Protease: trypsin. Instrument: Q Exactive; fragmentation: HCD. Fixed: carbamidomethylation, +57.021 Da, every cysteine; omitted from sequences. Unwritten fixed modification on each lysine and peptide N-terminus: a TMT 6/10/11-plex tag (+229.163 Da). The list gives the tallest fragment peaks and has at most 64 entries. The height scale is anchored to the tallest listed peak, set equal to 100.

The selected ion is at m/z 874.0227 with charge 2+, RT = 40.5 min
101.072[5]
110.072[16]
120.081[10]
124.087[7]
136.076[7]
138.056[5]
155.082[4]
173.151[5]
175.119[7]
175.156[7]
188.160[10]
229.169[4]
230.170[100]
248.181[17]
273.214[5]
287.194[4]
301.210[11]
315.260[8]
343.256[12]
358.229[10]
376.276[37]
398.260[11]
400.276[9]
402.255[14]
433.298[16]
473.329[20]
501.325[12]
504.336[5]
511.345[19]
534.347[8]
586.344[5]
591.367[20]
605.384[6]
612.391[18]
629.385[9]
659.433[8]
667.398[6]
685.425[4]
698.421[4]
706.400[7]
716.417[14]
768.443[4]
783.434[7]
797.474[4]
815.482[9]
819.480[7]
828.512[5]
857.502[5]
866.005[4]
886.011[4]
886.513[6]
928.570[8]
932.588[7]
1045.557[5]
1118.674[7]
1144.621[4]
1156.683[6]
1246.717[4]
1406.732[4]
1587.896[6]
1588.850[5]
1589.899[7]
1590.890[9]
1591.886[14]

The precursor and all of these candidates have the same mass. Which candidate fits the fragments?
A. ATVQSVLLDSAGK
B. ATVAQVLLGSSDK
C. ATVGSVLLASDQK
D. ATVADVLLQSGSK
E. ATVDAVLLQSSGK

Chosen: A (ATVQSVLLDSAGK).

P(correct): 0.99
Annotated peaks: 101.07 = Q immonium, 230.17 = tag ion, 273.21 = a1, 301.21 = b1, 376.28 = y1, 402.26 = b2, 433.30 = y2, 473.33 = a3, 501.33 = b3, 504.34 = y3, 591.37 = y4, 629.39 = b4, 706.40 = y5, 716.42 = b5, 797.47 = b6-H2O, 815.48 = b6, 819.48 = y6, 928.57 = b7, 1118.67 = y9, 1156.68 = b9, 1246.72 = y10